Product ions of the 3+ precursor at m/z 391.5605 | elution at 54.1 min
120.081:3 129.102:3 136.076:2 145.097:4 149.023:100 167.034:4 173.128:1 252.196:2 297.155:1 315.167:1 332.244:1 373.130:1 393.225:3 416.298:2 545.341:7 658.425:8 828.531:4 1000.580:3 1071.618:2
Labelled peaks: 416.30 is y3 +LRK, 545.34 is y4 +E, 658.43 is y5 +I, 828.53 is y7 +GL, 1000.58 is y9 +GD, 1071.62 is y10 +A, 129.10 is y1-H2O, 145.10 is a2
Potential peptides:
- TAGDGLIELRK: high, 99%
Chemical formula: C50H89N15O17 | Precursor mass error: +3.1 ppm | Explained intensity: 22% | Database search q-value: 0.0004 | Protein match: Prohibitin 1 (PHB1, P35232) | Protein positions: 230-240 | Precursor neutral mass: 1171.660 Da

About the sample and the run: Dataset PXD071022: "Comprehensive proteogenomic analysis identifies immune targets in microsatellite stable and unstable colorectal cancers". In terms of species, the sample is from Homo sapiens. Sample details: material: primary tumor tissue (colon); clinical group: colorectal adenocarcinoma; extract: HLA class I peptides (W6/32 immunoprecipitation). Protease digestion: not performed. The mass spectrometer was Orbitrap Ascend.